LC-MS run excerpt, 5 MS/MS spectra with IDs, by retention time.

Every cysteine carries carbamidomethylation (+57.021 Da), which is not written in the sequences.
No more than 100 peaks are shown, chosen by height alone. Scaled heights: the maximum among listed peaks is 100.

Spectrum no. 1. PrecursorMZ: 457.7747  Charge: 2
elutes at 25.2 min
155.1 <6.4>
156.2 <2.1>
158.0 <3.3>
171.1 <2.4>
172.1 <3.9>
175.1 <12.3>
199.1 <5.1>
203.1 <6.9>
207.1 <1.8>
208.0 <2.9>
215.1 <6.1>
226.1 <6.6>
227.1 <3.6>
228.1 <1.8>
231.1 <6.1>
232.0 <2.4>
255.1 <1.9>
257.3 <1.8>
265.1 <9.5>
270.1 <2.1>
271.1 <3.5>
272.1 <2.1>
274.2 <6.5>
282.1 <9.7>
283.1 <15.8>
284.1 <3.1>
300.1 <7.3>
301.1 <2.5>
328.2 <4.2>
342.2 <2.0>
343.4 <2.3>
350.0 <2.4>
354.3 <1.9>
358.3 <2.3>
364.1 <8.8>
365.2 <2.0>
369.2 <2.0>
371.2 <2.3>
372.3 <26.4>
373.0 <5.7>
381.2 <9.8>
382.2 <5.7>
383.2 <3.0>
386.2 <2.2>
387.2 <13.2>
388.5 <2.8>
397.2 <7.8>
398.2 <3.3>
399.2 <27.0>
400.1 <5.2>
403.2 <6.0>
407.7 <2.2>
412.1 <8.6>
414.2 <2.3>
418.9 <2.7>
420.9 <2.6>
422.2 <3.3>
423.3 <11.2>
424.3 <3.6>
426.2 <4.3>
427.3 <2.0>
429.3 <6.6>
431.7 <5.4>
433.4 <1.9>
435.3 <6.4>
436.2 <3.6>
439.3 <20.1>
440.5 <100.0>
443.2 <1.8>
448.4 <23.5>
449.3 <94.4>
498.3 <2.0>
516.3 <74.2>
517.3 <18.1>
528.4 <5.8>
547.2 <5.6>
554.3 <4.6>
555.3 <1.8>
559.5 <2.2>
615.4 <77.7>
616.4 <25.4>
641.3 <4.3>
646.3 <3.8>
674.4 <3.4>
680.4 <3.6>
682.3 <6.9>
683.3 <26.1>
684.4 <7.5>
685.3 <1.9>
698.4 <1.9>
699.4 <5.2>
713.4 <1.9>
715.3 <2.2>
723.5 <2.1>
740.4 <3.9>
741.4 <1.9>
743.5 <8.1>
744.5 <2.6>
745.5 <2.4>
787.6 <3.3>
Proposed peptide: GNKVEIVR (99%)
Mods: none
Elemental formula: C39H71N13O12
Calculated mass: 913.5345 Da
Explained intensity: 41%
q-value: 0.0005
Ions assigned: 155.1 -> b2-NH3 | 172.1 -> b2 | 175.1 -> y1 | 274.2 -> y2 | 282.1 -> b3-H2O | 283.1 -> b3-NH3 | 300.1 -> b3 | 372.3 -> y6++ | 381.2 -> b4-H2O | 387.2 -> y3 | 399.2 -> b4 | 400.1 -> b4 13C | 498.3 -> y4-H2O | 516.3 -> y4 | 517.3 -> y4 13C | 528.4 -> b5 | 615.4 -> y5 | 616.4 -> y5 13C | 641.3 -> b6 | 740.4 -> b7 | 741.4 -> b7 13C | 743.5 -> y6 | 744.5 -> y6 13C

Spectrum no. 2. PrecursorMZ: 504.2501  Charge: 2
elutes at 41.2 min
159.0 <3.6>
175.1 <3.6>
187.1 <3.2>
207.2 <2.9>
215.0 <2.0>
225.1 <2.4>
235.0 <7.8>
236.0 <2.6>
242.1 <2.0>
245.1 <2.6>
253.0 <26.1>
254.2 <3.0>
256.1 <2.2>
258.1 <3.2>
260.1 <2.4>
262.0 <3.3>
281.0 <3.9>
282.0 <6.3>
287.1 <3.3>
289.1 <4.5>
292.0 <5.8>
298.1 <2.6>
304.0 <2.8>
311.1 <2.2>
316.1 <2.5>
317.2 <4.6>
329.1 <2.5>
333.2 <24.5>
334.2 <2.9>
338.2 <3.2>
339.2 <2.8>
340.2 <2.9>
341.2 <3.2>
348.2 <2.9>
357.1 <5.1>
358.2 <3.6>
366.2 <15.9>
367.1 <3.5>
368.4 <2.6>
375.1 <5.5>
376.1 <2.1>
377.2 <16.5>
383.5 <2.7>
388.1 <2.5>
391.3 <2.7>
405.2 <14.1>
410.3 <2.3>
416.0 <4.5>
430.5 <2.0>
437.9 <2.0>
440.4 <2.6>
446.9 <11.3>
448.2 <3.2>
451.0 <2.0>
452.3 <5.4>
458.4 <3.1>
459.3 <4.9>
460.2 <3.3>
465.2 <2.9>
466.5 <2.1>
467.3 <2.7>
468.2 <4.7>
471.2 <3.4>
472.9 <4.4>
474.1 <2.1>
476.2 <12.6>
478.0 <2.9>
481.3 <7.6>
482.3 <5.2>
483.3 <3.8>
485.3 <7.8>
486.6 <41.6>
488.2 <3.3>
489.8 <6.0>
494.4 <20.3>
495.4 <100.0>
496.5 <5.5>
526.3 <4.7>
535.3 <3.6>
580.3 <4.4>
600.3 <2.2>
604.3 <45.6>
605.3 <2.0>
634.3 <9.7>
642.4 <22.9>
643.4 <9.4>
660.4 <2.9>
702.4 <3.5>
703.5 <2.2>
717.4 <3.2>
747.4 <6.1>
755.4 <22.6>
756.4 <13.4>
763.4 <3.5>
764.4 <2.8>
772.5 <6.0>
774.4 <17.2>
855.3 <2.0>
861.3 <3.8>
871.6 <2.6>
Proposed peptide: DHLFYNAK (98%)
Mods: none
Elemental formula: C47H66N12O13
Calculated mass: 1006.4872 Da
Explained intensity: 33%
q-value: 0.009
Ions assigned: 225.1 -> a2 | 253.0 -> b2 | 338.2 -> a3 | 348.2 -> b3-H2O | 366.2 -> b3 | 367.1 -> b3 13C | 446.9 -> y7++ | 495.4 -> p-H2O++ | 642.4 -> y5 | 643.4 -> y5 13C | 755.4 -> y6 | 756.4 -> y6 13C

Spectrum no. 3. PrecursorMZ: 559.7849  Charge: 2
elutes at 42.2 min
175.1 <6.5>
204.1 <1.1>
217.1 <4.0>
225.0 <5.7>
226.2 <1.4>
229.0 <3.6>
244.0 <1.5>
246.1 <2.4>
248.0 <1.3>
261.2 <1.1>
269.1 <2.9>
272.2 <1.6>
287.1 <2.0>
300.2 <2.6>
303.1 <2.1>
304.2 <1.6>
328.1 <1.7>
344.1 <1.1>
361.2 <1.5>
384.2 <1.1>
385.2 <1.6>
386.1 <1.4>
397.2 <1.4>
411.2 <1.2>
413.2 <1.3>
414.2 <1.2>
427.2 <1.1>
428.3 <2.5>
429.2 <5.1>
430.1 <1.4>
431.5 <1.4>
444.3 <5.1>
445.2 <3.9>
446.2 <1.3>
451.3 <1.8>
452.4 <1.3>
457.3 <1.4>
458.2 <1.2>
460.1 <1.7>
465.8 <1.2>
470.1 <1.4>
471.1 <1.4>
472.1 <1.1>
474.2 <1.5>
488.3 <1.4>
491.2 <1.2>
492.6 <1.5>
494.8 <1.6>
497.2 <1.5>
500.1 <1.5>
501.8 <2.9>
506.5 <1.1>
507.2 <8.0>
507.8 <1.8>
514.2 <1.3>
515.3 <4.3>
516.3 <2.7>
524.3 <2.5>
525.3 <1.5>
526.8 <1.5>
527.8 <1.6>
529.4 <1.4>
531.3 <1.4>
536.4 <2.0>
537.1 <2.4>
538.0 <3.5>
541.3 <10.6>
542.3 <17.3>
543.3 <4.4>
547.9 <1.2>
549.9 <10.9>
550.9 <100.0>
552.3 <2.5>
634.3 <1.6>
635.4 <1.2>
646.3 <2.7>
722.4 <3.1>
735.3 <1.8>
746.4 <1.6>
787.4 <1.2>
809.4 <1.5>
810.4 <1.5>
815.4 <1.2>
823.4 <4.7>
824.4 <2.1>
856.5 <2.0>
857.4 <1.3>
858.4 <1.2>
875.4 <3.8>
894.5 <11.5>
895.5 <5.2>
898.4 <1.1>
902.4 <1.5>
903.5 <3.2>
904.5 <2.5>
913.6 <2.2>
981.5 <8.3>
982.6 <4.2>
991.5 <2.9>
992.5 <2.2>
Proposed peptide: HSATSALFER (99%)
Mods: none
Elemental formula: C48H75N15O16
Calculated mass: 1117.5516 Da
Explained intensity: 42%
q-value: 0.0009
Ions assigned: 175.1 -> y1 | 225.0 -> b2 | 537.1 -> b6-H2O | 550.9 -> p-H2O++ | 722.4 -> y6 | 823.4 -> y7 | 824.4 -> y7 13C | 894.5 -> y8 | 895.5 -> y8 13C | 981.5 -> y9 | 982.6 -> y9 13C

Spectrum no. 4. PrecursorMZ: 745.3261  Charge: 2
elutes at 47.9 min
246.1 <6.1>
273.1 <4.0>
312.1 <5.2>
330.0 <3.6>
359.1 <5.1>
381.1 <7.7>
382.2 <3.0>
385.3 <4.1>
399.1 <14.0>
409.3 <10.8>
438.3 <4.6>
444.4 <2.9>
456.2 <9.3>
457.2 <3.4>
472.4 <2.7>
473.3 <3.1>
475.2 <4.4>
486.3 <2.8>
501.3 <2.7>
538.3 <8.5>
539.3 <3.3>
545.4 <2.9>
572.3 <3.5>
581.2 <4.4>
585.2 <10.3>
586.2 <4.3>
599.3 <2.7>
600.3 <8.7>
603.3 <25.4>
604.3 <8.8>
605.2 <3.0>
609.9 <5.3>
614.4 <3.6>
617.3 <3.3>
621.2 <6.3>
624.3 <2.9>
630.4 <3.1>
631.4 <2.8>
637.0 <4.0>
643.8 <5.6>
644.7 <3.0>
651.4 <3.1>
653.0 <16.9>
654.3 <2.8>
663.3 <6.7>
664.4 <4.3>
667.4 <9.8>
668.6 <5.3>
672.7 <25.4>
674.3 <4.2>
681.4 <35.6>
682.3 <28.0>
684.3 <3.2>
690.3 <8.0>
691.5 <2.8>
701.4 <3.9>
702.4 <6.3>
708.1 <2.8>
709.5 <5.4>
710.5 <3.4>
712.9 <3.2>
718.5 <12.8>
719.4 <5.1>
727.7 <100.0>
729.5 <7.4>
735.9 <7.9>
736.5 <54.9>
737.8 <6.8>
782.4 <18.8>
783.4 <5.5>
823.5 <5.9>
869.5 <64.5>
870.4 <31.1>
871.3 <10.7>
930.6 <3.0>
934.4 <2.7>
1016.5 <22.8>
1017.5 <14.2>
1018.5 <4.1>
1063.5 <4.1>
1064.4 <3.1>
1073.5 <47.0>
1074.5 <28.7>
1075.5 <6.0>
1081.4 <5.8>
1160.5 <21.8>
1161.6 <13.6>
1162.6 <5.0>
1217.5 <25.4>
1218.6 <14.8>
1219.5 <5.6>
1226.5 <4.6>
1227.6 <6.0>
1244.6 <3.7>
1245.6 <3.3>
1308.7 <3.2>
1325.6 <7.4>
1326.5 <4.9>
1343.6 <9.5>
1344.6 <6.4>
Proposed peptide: GAGSGSGFSDEEYVK (99%)
Mods: none
Elemental formula: C63H92N16O26
Calculated mass: 1488.6369 Da
Explained intensity: 59%
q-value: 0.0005
Ions assigned: 273.1 -> b4 | 312.1 -> b5-H2O | 399.1 -> b6-H2O | 409.3 -> y3 | 456.2 -> b7-H2O | 457.2 -> b7-H2O 13C | 538.3 -> y4 | 539.3 -> y4 13C | 600.3 -> y11-H2O++ | 603.3 -> b8-H2O | 604.3 -> b8-H2O 13C | 621.2 -> b8 | 653.0 -> y12++ | 667.4 -> y5 | 681.4 -> y13++ | 690.3 -> b9-H2O | 691.5 -> b9-H2O 13C | 736.5 -> p-H2O++ | 782.4 -> y6 | 783.4 -> y6 13C | 823.5 -> b10 | 869.5 -> y7 | 870.4 -> y7 13C | 934.4 -> b11-H2O | 1016.5 -> y8 | 1017.5 -> y8 13C | 1063.5 -> b12-H2O | 1064.4 -> b12-H2O 13C | 1073.5 -> y9 | 1074.5 -> y9 13C | 1081.4 -> b12 | 1160.5 -> y10 | 1161.6 -> y10 13C | 1217.5 -> y11 | 1218.6 -> y11 13C | 1226.5 -> b13-H2O | 1244.6 -> b13 | 1245.6 -> b13 13C | 1325.6 -> b14-H2O | 1326.5 -> b14-H2O 13C | 1343.6 -> b14

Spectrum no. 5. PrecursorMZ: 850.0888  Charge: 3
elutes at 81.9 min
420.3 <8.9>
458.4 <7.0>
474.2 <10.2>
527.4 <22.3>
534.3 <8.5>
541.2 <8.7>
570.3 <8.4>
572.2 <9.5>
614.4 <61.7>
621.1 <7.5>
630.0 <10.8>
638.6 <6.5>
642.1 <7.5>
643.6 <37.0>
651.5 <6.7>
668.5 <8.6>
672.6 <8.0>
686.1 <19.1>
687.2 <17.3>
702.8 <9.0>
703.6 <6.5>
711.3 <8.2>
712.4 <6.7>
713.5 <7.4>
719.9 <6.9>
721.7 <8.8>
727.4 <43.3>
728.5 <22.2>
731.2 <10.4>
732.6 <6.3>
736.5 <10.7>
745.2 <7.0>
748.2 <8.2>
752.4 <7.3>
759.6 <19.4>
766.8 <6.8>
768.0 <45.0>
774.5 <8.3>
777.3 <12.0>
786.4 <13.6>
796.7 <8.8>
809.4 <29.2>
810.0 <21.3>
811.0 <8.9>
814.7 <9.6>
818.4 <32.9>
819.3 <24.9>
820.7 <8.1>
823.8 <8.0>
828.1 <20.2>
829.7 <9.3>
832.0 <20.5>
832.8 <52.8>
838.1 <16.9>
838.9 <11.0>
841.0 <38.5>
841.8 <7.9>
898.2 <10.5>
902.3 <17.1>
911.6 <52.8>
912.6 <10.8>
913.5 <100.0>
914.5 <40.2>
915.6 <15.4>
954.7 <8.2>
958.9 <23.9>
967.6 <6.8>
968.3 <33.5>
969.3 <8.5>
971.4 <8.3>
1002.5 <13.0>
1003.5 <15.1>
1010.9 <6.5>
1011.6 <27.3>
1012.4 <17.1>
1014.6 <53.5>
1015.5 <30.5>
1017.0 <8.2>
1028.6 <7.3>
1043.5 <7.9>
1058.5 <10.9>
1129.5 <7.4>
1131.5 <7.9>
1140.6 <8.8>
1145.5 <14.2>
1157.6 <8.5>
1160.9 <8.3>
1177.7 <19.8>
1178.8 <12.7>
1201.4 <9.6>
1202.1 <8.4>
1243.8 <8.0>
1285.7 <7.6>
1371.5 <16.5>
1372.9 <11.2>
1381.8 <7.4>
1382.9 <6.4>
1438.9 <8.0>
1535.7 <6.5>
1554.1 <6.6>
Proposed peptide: IGAQNMHFQESGAYTGEISPVALK (90%)
Mods: none
Elemental formula: C112H174N30O36S
Calculated mass: 2547.2428 Da
Explained intensity: 44%
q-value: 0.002
Ions assigned: 527.4 -> y5 | 614.4 -> y6 | 727.4 -> y7 | 728.5 -> y7 13C | 752.4 -> b7 | 768.0 -> b14++ | 809.4 -> b15-H2O++ | 818.4 -> b15++ | 838.1 -> b16-H2O++ | 911.6 -> b17++ | 913.5 -> y9 | 914.5 -> y9 13C | 967.6 -> y18++ | 968.3 -> b18++ | 1002.5 -> b19-H2O++ | 1011.6 -> b19++ | 1014.6 -> y10 | 1015.5 -> y10 13C | 1177.7 -> y11 | 1178.8 -> y11 13C | 1202.1 -> b23++ | 1371.5 -> b13

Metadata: The sample comes from Thermaerobacillus caldiproteolyticus. Sample details: strain: 1A02591; material: culture supernatant (secretome); medium: casein medium (0.3% casein, 0.2% yeast extract, artificial seawater, pH 7.5); time: 12 h growth at 55°C; extract: TCA/acetone precipitated proteins, trypsin digest; genome: JAEILW000000000. For digestion, trypsin was used. Instrument and fragmentation method: LTQ Orbitrap Elite, CID. Low-resolution MS/MS; allow 0.5 m/z on fragment masses.